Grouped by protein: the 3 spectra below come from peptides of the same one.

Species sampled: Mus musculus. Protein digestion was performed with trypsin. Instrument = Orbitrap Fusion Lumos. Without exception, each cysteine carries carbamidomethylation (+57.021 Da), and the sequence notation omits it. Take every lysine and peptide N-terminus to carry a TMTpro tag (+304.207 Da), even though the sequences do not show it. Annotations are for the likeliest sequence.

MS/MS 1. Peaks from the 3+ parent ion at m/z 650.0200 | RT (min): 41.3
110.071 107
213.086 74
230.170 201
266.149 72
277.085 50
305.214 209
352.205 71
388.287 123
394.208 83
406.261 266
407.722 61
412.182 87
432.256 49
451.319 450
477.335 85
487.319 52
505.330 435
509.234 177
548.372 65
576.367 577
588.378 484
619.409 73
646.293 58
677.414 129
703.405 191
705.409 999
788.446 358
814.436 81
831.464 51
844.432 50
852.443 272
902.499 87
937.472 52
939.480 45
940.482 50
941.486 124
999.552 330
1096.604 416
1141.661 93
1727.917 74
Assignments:
451.319  y1
588.378  y2
703.405  y3
352.205  y3(2+)
831.464  y4
902.499  y5
999.552  y6
1096.604  y7
406.261  b1
505.330  b2
576.367  b3
705.409  b4
852.443  b5
814.436  y4-17
407.722  y4-17(2+)
487.319  b2-18
788.446  b5-64
477.335  a2
548.372  a3
677.414  a4
266.149  PPA internal
277.085  EM[Oxidation] internal
394.208  PPAQ internal
412.182  PAQD internal
509.234  PPAQD internal
646.293  PPAQDH internal
110.071  immonium H
305.214  intact tag
Putative IDs:
1) TVAEM[Oxidation]PPAQDHK, probability 0.99

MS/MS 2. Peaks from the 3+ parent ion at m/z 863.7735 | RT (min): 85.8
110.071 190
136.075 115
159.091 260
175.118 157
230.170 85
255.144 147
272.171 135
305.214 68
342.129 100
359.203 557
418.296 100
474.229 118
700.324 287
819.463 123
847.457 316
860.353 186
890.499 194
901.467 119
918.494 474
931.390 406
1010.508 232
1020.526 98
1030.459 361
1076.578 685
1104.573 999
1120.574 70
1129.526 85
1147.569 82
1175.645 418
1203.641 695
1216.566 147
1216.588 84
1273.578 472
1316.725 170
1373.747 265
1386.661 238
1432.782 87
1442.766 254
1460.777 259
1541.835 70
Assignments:
175.118  y1
272.171  y2
359.203  y3
474.229  y4
700.324  y6
860.353  y7
931.390  y8
1030.459  y9
1129.526  y10
1216.566  y11
1273.578  y12
1386.661  y13
847.457  b4
918.494  b5
1104.573  b6
1203.641  b7
1316.725  b8
1373.747  b9
1460.777  b10
255.144  y2-17
901.467  b5-17
1442.766  b10-18
1541.835  b11-18
819.463  a4
890.499  a5
1076.578  a6
1175.645  a7
1432.782  a10
342.129  PED internal
159.091  immonium W
305.214  intact tag
Putative IDs:
1) RQEEAWVIGSVVACPEDSPR, probability 0.99

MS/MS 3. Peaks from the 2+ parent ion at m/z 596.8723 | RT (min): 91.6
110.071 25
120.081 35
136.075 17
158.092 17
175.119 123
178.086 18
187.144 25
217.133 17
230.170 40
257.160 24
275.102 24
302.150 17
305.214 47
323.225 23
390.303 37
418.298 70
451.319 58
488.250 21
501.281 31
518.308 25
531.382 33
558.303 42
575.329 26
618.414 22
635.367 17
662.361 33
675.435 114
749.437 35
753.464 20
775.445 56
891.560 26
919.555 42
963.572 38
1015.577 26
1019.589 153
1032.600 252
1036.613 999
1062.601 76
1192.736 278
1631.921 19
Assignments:
175.119  y1
518.308  y4
575.329  y5
662.361  y6
775.445  y7
418.298  b1
531.382  b2
618.414  b3
675.435  b4
919.555  b6
158.092  y1-17
257.160  y2-17
501.281  y4-17
558.303  y5-17
390.303  a1
891.560  a6
1192.736  precursor
302.150  GPF internal
120.081  immonium F
305.214  intact tag
Putative IDs:
1) ILSGPFVR, probability 0.99

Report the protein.
Trifunctional purine biosynthetic protein adenosine-3 (Gart, Q64737).

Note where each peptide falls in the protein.
TVAEMPPAQDHK (208-219), RQEEAWVIGSVVACPEDSPR (756-775), ILSGPFVR (898-905).

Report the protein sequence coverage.
4%, that is 40 of 1010 residues.